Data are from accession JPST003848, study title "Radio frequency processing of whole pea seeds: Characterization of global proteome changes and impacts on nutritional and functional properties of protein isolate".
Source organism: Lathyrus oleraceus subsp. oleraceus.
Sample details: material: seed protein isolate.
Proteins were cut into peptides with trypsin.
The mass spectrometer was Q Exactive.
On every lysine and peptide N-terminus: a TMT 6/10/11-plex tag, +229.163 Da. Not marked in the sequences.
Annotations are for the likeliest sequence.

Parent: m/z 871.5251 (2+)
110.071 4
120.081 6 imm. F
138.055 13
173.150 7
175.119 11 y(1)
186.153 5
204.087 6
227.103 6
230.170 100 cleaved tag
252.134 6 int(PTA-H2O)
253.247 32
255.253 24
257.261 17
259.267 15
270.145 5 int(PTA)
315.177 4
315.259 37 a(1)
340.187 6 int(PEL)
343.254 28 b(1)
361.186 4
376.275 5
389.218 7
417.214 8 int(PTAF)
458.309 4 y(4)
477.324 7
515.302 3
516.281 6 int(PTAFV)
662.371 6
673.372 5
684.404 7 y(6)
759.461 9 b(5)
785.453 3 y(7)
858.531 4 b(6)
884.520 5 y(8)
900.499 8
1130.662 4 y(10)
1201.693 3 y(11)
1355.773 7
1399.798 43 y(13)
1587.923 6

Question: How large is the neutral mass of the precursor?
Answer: It is 1741.036 Da, since (m/z − 1.00728) × 2 gives that value.

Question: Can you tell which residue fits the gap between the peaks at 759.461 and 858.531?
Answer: Delta = 99.070; match: valine (V) (residue mass 99.068).

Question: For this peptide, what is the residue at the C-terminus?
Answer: Arginine, i.e. R.

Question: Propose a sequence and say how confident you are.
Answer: IPTAFVVTPELVAR
Est. probability: 99%

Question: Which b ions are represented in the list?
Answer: b1, b5 and b6.

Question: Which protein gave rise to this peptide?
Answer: Eukaryotic translation initiation factor 3 subunit C (KIW84_041346, A0A9D5AR12, Pisum sativum), residues 472 to 485.

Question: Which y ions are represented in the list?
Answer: y1, y4, y6, y7, y8, y10, y11 and y13.

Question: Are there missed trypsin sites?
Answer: Zero.